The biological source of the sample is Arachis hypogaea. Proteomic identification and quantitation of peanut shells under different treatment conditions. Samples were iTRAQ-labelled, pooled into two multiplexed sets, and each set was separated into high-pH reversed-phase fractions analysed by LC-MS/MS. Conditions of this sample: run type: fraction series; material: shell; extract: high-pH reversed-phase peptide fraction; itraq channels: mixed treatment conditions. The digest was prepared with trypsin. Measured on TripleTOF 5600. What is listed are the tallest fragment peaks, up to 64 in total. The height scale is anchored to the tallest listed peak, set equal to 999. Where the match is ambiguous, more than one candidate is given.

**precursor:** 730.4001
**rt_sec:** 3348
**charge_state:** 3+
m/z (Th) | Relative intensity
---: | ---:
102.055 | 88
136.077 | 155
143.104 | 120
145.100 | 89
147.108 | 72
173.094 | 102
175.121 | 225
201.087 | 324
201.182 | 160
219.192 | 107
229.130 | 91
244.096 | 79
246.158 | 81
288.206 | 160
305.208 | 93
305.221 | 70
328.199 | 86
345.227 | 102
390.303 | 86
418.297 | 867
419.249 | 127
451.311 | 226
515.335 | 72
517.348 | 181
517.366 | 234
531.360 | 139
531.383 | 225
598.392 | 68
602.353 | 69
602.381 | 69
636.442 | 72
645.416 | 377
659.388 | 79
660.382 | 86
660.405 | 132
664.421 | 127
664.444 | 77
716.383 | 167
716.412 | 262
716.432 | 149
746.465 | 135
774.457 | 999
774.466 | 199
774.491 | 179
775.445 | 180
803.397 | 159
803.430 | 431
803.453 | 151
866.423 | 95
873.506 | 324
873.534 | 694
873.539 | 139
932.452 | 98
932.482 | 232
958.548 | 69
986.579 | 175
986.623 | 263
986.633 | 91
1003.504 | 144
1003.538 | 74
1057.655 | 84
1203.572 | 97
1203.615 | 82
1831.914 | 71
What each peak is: 175.12 = y1 +R, 246.16 = y2 +A, 345.23 = y3 +V, 515.34 = y5 +GI, 602.35 = y6 +S, 659.39 = y7 +G, 716.41 = y8 +G, 803.43 = y9 +S, 932.48 = y10 +E, 1003.50 = y11 +A, 1203.62 = y13 +AE, 418.30 = b1 +[iTRAQ8plex]-L, 531.38 = b2 +I, 645.42 = b3 +N, 774.47 = b4 +E, 873.53 = b5 +V, 986.62 = b6 +L, 1057.66 = b7 +A, 229.13 = y2-NH3, 328.20 = y3-NH3, 390.30 = a1, 173.09 = internal AE-CO, 201.09 = internal AE, 244.10 = internal NE, 102.06 = immonium E
Peptide: [iTRAQ8plex]-LINEVLAEAESGGSGIVAR
Certainty: 99%
PTMs: an iTRAQ 8-plex tag on the N-terminus
Chemical formula: C87[13C]7H161N26[15N]O32
Calculated mass: 2188.2006 Da
Precursor error: -10.1 ppm
Share of listed intensity explained: 47%
Backbone bonds with an ion: 17 of 18
Neutral mass: 2188.178 Da
Order not fixed by the main ion series: G15-I16